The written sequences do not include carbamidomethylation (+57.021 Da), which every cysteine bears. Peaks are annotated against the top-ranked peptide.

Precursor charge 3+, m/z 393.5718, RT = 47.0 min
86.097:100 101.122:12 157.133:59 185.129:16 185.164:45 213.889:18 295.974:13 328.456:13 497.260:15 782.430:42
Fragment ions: y4+ (497.260); y7+ (782.430); b2+ (185.129); a2+ (157.133); imm(L/I) (86.097)
Putative peptide: AILVTAIHNAR (0.90)
Elemental formula: C52H91N17O14; Theoretical neutral mass: 1177.6931 Da; Matched intensity: 70%; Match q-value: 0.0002; Protein: ATP phosphoribosyltransferase (hisG, A0AAJ5VED9); Observed mass: 1177.694 Da; Residues the ladder does not order: A1-I2, L3-V4, T5-I7, H8-R11

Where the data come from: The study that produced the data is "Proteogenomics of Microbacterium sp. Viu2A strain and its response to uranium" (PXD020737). The sample is from Microbacterium sp. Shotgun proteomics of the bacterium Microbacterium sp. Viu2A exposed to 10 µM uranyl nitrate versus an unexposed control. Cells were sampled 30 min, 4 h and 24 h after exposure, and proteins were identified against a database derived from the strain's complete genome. Experimental condition: strain: Viu2A. Digested with trypsin. Instrument | Q Exactive HF.